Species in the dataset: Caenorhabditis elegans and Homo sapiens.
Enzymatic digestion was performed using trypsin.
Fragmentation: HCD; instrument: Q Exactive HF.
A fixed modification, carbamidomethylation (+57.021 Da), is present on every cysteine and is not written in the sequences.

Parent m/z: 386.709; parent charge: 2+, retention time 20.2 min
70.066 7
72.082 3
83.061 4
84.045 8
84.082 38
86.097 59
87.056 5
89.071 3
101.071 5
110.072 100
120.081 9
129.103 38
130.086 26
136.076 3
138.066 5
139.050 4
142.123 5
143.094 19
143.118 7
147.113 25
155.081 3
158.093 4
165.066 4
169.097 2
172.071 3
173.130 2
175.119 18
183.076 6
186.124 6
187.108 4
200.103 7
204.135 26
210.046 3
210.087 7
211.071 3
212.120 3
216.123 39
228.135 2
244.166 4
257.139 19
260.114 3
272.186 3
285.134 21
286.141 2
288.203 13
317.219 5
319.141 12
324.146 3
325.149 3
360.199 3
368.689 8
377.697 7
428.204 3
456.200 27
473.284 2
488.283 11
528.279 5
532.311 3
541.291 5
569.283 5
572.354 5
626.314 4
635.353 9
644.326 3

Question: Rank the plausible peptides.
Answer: HFGNLGK
Confidence: 0.99

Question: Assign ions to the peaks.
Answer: y1 +K 147.113; y2 +G 204.135; y3 +L 317.219; y5 +GN 488.283; y6 +F 635.353; b2 +HF 285.134; b4 +GN 456.200; b5 +L 569.283; y1-H2O 129.103; y1-NH3 130.086; y2-H2O 186.124; y2-NH3 187.108; b3-H2O 324.146; a2 257.139; a4 428.204; a5 541.291; int. GN 172.071; int. NL 228.135; int. FGN 319.141; K-NH3 immonium 84.082; L/I immonium 86.097; N immonium 87.056; H immonium 110.072; F immonium 120.081

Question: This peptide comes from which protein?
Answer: Cytochrome b-c1 complex subunit 8 (CELE_R07E4.3, Q21817, Caenorhabditis elegans), residues 11 to 17; the same sequence is also encoded elsewhere (other genes: 1).